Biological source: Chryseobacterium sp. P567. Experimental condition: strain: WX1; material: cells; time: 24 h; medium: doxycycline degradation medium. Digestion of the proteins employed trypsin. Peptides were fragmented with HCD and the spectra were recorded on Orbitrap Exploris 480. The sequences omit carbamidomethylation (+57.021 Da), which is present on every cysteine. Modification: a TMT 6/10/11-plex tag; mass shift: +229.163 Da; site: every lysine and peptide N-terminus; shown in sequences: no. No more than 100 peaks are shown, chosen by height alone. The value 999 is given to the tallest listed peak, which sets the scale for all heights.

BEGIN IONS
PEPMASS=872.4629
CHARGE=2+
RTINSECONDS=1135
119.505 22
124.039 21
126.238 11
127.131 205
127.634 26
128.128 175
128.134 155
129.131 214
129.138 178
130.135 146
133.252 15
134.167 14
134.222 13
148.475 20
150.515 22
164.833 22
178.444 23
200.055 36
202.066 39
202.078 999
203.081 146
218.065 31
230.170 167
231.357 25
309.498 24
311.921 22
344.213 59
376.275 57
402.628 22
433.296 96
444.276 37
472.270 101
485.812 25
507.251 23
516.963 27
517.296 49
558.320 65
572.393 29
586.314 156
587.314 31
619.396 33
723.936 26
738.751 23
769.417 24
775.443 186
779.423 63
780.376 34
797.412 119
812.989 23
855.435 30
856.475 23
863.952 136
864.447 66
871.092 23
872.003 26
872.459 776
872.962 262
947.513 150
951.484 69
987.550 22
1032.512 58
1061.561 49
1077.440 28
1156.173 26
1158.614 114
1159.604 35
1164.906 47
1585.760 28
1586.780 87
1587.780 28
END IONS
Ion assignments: 376.275 (y1), 433.296 (y2), 619.396 (y4), 779.423 (y5), 947.513 (y7), 1061.561 (y8), 1158.614 (y9), 344.213 (b1), 472.270 (b2), 586.314 (b3), 797.412 (b5), 780.376 (b5-NH3), 444.276 (a2), 558.320 (a3), 769.417 (a5), 863.952 (p-NH3^2), 872.459 (p^2), 230.170 (intact tag), 127.131 (reporter ion), 128.128 (reporter ion), 128.134 (reporter ion), 129.131 (reporter ion), 129.138 (reporter ion), 130.135 (reporter ion), 587.314 (b3+i), 864.447 (p-NH3^2+i), 872.962 (p^2+i)
Proposed peptide: NQNPNPACSVGK, 0.99
Theoretical neutral mass: 1742.9139 Da | Bonds covered: 9 of 11 | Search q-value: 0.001 | Observed mass: 1742.911 Da | Residues the ladder does not order: P6-A7, S9-V10